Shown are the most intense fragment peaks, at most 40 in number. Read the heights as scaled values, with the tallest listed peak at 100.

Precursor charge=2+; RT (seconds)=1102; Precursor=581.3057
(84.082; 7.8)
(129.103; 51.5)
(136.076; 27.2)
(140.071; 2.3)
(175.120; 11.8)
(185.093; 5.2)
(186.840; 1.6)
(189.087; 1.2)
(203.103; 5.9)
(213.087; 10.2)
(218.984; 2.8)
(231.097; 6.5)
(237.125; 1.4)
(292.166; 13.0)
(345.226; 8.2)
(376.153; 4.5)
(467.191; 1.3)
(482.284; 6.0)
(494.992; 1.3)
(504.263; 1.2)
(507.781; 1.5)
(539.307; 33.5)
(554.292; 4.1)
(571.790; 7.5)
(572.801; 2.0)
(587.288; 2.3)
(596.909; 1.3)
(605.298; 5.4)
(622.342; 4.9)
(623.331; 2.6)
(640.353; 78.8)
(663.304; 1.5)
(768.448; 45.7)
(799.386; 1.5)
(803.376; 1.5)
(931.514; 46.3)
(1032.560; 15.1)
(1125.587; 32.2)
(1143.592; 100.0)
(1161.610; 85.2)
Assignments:
immonium K-NH3	84.082
immonium Y	136.076
y1+	175.120
a2+	203.103
b2-H2O+	213.087
b2+	231.097
internal YK	292.166
y3+	345.226
b3-H2O+	376.153
y4+	482.284
y9-H2O++	507.781
y5+	539.307
b5-H2O+	605.298
y6-H2O+	622.342
y6-NH3+	623.331
y6+	640.353
b6-NH3+	663.304
y7+	768.448
y8+	931.514
y9+	1032.560
prec+	1161.610
Top candidate: ETYKTGHGLR
Match confidence: 0.99
Theoretical neutral mass: 1160.5938 Da
Explained intensity: 65%
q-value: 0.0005
Species: Homo sapiens
Order not shown by the fragments: G8-L9

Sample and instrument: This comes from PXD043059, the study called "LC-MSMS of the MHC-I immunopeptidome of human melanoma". Species sampled: Homo sapiens. Sample details: extract: MHC class I immunoprecipitated peptides. Protease: none. The data come from orbitrap.